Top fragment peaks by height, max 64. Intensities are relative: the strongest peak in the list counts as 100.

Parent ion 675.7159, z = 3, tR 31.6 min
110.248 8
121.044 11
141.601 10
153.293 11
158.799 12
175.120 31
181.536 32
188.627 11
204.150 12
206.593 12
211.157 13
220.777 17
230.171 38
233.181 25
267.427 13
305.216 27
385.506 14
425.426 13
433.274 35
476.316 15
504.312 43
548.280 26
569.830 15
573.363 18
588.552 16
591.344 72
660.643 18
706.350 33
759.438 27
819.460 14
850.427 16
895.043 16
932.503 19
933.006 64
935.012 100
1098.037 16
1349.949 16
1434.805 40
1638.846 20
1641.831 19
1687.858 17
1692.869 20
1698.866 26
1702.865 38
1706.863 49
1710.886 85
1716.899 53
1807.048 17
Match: [TMTpro]-GAASPAQK[TMTpro]GTSNATR
Certainty: firm
Other candidates: none in contention
PTMs: a TMTpro tag on the N-terminus and a TMTpro tag on K8 | Error: -0.1 ppm | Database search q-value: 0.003 | From protein: Microtubule-associated protein tau (Mapt, P10637) | Organism: Mus musculus | Precursor neutral mass: 2024.126 Da | Residues the ladder does not order: G1-A2, P5-A6, G9-T10, S11-T14
Fragment annotation: 175.120 (y1), 305.216 (intact tag), 433.274 (b2), 476.316 (a3), 504.312 (b3), 548.280 (y5), 569.830 (y8++), 591.344 (b4), 706.350 (y7), 759.438 (b6), 1434.805 (y11)

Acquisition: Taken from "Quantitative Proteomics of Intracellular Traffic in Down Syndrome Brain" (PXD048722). The sample analysed here came from Mus musculus. Protease: trypsin. Measured on Orbitrap Fusion.